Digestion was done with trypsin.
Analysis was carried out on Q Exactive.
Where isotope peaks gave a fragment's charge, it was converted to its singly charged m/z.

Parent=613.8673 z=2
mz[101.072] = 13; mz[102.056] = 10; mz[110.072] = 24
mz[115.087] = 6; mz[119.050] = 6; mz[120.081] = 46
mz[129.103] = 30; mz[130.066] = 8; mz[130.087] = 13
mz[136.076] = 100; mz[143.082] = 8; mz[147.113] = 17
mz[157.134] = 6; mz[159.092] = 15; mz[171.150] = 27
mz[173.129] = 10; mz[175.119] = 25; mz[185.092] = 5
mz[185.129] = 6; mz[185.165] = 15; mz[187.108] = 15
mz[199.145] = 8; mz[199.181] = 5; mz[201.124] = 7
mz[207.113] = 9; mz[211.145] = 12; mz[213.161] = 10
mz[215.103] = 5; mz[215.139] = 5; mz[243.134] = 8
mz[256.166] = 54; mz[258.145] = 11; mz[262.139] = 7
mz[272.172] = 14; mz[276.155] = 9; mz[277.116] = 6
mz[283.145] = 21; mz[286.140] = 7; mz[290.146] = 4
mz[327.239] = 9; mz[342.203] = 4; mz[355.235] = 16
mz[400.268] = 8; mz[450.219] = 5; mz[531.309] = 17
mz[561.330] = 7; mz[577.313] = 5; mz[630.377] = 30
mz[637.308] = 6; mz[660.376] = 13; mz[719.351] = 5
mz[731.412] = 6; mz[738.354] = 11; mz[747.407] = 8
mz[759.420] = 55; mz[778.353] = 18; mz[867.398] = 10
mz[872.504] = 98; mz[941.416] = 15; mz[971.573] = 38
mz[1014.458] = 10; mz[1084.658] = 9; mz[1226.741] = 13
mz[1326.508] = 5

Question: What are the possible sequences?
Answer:
* AALVLEVMKPR (very high)

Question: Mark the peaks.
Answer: 175.119 -> y1, 272.172 -> y2, 400.268 -> y3, 531.309 -> y4, 630.377 -> y5, 759.420 -> y6, 872.504 -> y7, 971.573 -> y8, 1084.658 -> y9, 143.082 -> b2, 256.166 -> b3, 355.235 -> b4, 115.087 -> a2, 327.239 -> a4, 342.203 -> int(VLE), 102.056 -> imm E